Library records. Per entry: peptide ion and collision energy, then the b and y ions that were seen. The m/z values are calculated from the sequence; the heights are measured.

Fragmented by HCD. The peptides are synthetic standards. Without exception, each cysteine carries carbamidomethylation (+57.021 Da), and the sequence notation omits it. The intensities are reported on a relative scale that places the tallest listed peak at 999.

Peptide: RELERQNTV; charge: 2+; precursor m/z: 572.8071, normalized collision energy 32
342.693 333 b5^2+
463.744 666 b7^2+
514.268 333 b8^2+
528.278 999 b4
617.337 666 y5
859.463 666 y7
988.506 999 y8

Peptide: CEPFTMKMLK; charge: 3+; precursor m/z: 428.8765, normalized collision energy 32
147.113 999 y1
260.197 330 y2
290.081 360 b2
325.690 100 y5^2+
376.214 70 y6^2+
387.133 120 b3
391.237 300 y3
449.748 110 y7^2+
498.274 579 y8^2+
519.332 300 y4
650.373 360 y5
751.420 609 y6
898.489 500 y7

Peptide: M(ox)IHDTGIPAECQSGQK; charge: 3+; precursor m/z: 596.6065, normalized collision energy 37
147.113 200 y1
261.127 20 b2
275.171 50 y2
332.193 180 y3
398.186 220 b3
419.225 330 y4
502.727 589 y9^2+
513.213 230 b4
547.283 140 y5
587.780 30 y11^2+
614.260 130 b5
671.282 999 b6
707.314 480 y6
784.366 569 b7
836.357 579 y7
907.394 679 y8
952.456 20 b9
1004.447 340 y9
1081.498 20 b10

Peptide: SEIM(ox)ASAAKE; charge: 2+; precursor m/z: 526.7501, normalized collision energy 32
148.060 120 y1
217.082 999 b2
276.155 280 y2
330.166 290 b3
347.193 150 y3
362.171 40 y7^2+
418.230 140 y4
418.713 310 y8^2+
477.201 80 b4
505.262 310 y5
548.238 30 b5
576.299 749 y6
723.334 809 y7
836.418 430 y8

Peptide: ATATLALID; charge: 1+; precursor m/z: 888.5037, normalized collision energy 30
173.092 230 b2
345.177 423 b4
458.261 634 b5
529.298 999 b6
642.382 692 b7

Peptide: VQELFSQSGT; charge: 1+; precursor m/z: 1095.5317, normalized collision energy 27
177.087 20 y2
228.134 460 b2
264.119 40 y3
357.177 999 b3
392.178 180 y4
470.261 809 b4
479.210 240 y5
617.329 579 b5
626.278 320 y6
704.361 260 b6
739.362 160 y7
832.420 250 b7
868.405 90 y8
919.452 220 b8
976.473 60 b9
996.463 30 y9

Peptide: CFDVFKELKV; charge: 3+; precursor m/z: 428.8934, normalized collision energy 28
118.086 410 y1
246.181 400 y2
308.106 310 b2
308.705 160 y5^2+
359.265 260 y3
382.239 500 y6^2+
423.133 999 b3
431.773 420 y7^2+
463.707 60 b7^2+
488.308 440 y4
489.287 829 y8^2+
520.250 20 b8^2+
522.202 330 b4
562.821 739 y9^2+
584.297 90 b9^2+
616.403 460 y5
669.270 80 b5
763.471 549 y6
797.365 20 b6
862.540 80 y7
926.408 140 b7
977.567 70 y8
1039.492 80 b8

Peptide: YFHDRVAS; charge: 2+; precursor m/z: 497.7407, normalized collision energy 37
106.050 60 y1
177.087 30 y2
276.155 90 y3
311.139 30 b2
342.675 929 y6^2+
360.167 100 b5^2+
409.701 20 b6^2+
416.209 180 y7^2+
432.257 280 y4
445.219 20 b7^2+
448.198 50 b3
547.283 679 y5
684.342 999 y6
719.326 50 b5
831.411 230 y7

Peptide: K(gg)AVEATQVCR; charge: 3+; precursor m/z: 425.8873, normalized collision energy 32
175.119 240 y1
217.613 30 y3^2+
271.650 20 b4^2+
281.642 10 y4^2+
314.182 180 b2
332.166 20 y5^2+
335.150 509 y2
357.693 20 b6^2+
413.251 290 b3
434.218 999 y3
542.293 270 b4
562.277 609 y4
613.330 280 b5
663.324 170 y5
714.378 40 b6
734.361 80 y6
842.437 20 b7
863.404 40 y7